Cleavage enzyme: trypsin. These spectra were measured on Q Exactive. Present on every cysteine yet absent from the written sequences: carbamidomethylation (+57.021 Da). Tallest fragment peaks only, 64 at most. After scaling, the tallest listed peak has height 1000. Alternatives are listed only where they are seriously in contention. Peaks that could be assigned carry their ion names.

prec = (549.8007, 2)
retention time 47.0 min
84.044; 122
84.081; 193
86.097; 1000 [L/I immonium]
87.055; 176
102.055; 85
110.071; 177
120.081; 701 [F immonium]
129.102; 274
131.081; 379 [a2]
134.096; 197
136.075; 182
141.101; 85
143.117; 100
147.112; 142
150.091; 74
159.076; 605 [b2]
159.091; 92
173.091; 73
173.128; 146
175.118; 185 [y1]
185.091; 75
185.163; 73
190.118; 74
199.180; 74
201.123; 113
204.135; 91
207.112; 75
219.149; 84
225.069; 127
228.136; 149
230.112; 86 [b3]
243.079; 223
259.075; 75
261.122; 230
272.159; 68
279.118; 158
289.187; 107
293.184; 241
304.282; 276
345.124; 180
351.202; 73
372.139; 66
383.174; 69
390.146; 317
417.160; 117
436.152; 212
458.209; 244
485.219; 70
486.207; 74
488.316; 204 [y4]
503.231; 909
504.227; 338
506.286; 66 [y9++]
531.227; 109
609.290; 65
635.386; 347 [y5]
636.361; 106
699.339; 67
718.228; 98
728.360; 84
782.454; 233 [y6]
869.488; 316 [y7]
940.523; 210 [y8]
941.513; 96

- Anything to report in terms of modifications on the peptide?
  No modifications to list.

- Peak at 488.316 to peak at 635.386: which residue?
  Difference 147.070, in line with phenylalanine (F) (residue mass 147.068).

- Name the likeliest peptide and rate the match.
  - SAASFFSLLR	0.99

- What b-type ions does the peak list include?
  b2 and b3.

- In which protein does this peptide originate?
  Putative aldose reductase (TGGT1_273920, S7V3L0), residues 154 to 163.

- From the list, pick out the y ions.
  y1, y4, y5, y6, y7, y8 and y9.